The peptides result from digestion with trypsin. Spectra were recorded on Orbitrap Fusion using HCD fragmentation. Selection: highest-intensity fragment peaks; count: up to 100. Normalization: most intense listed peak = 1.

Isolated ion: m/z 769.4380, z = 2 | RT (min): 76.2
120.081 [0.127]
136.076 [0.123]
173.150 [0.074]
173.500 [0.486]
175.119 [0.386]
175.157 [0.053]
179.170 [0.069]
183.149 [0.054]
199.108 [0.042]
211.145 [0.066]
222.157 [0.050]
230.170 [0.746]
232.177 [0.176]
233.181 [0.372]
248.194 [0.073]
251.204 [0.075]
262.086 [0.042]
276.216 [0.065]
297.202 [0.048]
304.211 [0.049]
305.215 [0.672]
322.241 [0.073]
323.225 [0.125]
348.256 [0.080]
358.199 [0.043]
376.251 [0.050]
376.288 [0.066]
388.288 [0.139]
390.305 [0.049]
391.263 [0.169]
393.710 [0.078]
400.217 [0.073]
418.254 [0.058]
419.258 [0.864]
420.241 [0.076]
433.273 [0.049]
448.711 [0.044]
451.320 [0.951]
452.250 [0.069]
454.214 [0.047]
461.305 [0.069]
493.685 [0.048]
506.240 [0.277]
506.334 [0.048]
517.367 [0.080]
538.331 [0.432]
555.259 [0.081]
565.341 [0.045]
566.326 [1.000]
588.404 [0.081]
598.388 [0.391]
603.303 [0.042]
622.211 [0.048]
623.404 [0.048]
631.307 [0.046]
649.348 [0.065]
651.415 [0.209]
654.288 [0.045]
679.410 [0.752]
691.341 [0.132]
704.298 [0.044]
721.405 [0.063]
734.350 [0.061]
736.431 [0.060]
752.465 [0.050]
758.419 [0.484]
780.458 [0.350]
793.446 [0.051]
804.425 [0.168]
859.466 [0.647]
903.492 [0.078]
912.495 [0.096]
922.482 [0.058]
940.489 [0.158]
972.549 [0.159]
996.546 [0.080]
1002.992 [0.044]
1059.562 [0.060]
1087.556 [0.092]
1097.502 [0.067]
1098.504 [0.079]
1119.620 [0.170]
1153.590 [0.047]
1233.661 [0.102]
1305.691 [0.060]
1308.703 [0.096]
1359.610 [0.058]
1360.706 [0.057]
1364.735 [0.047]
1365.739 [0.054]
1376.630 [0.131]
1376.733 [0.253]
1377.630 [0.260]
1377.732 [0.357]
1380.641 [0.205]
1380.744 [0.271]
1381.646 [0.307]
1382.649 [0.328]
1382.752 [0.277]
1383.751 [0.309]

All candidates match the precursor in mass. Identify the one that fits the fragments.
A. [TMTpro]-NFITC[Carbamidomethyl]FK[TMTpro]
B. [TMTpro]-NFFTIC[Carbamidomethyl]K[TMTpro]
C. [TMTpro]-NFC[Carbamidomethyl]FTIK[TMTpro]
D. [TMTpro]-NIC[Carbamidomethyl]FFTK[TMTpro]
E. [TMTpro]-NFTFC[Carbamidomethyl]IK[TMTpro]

A fits best. Matched b and y ions: 12 for A, 6 for B, 6 for C, 4 for D and 6 for E.

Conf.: very high, 99%
Fragment matches:
- y_1, 451.32
- y_2, 598.39
- y_3, 758.42
- y_4, 859.47
- y_5, 972.55
- y_6, 1119.62
- b_1, 419.26
- b_2, 566.33
- b_3, 679.41
- b_4, 780.46
- b_5, 940.49
- b_6, 1087.56
- b_5-H2O, 922.48
- a_1, 391.26
- a_2, 538.33
- a_3, 651.42
- a_4, 752.47
- a_5, 912.50
- a_6, 1059.56
- TC[Carbamidomethyl] internal, 262.09
- imm. F, 120.08
- whole tag, 305.22